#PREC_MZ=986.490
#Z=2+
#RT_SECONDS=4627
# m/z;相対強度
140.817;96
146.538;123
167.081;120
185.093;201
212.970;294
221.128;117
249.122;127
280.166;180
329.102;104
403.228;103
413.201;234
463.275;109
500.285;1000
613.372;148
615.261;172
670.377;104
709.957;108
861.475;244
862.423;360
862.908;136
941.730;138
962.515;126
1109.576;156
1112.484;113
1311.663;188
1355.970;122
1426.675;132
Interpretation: FTPSLDSDFTFTLPAGQK
How sure: very likely, 90%
Chemical formula: C91H134N20O29
Matched intensity: 68%
Cleavages seen: 9 of 17
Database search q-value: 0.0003
Organism: Bos taurus
Measured neutral mass: 1970.965 Da
Order taken from the database: F1-T2, P3-L5, S7-D8, F11-T12, A15-K18
Matched peaks:
- int. PS-H2O, 167.081
- int. PS, 185.093
- a2, 221.128
- b2, 249.122
- y4, 403.228
- int. PSLD, 413.201
- y5, 500.285
- y6, 613.372
- int. PSLDSD, 615.261
- y8, 861.475
- y16++, 862.423
- y9, 962.515
- y10, 1109.576
- y12, 1311.663
- y13, 1426.675

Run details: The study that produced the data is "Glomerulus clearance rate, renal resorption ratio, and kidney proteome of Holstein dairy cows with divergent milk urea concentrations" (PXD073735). Material from Bos taurus was analysed. Sample details: strain: German Holstein; material: kidney cortex and medulla; medium: total mixed ration, 15% crude protein. The proteins had been digested by trypsin. Spectra were acquired on Q Exactive HF.